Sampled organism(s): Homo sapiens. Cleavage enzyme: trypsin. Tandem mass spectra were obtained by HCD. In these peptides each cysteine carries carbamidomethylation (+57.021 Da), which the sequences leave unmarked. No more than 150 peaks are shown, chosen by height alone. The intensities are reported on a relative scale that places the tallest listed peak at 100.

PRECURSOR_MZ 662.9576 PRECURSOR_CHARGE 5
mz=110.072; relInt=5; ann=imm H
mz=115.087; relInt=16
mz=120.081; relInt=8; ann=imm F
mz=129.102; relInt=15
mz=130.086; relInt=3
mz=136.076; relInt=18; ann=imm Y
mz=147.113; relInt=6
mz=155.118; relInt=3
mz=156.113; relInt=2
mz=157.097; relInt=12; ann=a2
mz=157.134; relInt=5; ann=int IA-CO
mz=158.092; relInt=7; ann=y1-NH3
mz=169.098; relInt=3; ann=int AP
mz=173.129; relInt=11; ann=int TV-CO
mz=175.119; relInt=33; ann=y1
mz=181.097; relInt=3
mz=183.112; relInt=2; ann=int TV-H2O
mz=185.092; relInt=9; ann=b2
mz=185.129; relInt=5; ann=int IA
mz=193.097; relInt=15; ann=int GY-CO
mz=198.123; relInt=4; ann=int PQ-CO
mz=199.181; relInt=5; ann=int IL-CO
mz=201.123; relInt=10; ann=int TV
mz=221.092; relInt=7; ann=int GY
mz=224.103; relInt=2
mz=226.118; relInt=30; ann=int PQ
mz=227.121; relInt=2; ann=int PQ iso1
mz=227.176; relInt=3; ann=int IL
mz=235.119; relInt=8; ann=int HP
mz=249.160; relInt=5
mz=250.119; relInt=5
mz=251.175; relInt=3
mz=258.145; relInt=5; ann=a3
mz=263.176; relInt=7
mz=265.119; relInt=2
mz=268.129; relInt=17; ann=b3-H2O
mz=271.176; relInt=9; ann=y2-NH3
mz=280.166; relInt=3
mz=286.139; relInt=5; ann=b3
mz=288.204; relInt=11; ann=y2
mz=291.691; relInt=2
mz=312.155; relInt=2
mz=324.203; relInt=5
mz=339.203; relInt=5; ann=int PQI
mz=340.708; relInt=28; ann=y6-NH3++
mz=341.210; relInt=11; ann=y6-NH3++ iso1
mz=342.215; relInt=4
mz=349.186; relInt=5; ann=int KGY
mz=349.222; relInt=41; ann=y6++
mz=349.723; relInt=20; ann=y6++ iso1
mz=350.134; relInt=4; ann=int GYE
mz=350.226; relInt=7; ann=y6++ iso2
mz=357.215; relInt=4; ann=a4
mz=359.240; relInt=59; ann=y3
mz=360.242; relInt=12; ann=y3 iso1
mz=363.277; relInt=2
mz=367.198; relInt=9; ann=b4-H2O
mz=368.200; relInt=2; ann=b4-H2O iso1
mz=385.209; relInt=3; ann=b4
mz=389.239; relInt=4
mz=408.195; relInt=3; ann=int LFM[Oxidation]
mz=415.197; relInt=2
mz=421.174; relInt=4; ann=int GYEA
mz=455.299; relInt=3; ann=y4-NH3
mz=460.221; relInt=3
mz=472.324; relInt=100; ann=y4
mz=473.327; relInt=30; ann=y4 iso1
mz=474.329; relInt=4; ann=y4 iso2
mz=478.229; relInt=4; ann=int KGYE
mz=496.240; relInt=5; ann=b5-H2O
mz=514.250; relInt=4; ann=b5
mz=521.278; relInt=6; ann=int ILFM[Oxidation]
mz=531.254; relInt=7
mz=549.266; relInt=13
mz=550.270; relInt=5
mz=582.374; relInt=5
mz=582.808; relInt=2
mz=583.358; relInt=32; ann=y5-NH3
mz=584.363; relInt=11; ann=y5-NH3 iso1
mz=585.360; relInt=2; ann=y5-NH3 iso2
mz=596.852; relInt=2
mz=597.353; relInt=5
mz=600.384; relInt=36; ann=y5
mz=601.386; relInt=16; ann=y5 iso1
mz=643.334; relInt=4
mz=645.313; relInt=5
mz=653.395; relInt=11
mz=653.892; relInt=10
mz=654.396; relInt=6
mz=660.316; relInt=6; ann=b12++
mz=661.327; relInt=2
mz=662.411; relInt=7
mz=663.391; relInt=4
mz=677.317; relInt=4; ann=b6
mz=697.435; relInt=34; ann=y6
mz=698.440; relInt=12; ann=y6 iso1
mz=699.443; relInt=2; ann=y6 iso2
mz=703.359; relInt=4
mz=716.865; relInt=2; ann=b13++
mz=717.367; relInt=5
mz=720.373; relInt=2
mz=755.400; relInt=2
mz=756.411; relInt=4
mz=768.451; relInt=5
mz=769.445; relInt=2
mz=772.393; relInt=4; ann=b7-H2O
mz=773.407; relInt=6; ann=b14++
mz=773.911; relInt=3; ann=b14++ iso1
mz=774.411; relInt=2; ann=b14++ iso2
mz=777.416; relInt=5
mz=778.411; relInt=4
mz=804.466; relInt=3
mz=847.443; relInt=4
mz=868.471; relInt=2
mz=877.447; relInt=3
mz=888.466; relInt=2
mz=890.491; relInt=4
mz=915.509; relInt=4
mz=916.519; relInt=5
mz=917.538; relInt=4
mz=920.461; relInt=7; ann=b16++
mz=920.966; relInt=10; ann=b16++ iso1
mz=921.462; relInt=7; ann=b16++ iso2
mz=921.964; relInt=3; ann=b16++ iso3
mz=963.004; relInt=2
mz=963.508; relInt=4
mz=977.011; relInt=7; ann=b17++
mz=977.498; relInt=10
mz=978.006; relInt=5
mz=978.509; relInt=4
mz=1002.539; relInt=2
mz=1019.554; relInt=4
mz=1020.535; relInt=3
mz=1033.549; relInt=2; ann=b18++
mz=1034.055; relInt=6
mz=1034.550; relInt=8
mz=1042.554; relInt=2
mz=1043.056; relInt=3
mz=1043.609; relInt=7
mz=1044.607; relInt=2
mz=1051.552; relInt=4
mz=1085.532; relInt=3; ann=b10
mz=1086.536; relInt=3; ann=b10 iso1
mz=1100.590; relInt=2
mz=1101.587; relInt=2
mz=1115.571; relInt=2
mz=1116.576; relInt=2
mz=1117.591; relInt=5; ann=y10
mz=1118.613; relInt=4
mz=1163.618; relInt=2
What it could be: {"SPTVEYISAHPHILFM[Oxidation]LLKGYEAPQIALR": "99%"}
PTMs: oxidation on M16
Calculated mass: 3309.7584 Da
Precursor error: -2.0 ppm
Backbone bonds with an ion: 19 of 28
Protein's organism: Homo sapiens